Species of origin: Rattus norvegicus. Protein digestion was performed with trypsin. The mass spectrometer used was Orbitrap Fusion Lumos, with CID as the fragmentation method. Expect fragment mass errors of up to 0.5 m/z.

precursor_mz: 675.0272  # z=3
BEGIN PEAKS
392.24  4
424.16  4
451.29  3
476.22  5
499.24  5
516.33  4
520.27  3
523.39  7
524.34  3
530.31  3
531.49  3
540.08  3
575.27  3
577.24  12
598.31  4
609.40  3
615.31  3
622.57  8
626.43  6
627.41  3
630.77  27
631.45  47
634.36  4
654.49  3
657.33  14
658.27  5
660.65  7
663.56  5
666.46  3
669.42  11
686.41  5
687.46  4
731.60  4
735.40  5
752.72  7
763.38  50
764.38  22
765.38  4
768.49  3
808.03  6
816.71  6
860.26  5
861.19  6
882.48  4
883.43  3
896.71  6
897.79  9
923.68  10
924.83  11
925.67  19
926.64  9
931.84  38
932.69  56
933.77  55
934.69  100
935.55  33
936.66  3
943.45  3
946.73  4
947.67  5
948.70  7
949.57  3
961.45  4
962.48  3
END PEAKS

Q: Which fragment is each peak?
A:
- 516.33: y5
- 615.31: y6
- 630.77: y12^2
- 392.24: b1
- 520.27: b2
- 577.24: b3
- 634.36: b4
- 763.38: b5
- 961.45: b7
- 924.83: b16^2
- 764.38: b5 M+1
- 962.48: b7 M+1

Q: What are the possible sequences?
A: (+304.21)-SQGGEPTYNVAVGRAGR (prob. 0.99)

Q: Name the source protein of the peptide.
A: Profilin-2 (Pfn2, Q9EPC6), residues 92 to 108.

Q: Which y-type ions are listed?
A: y5, y6 and y12.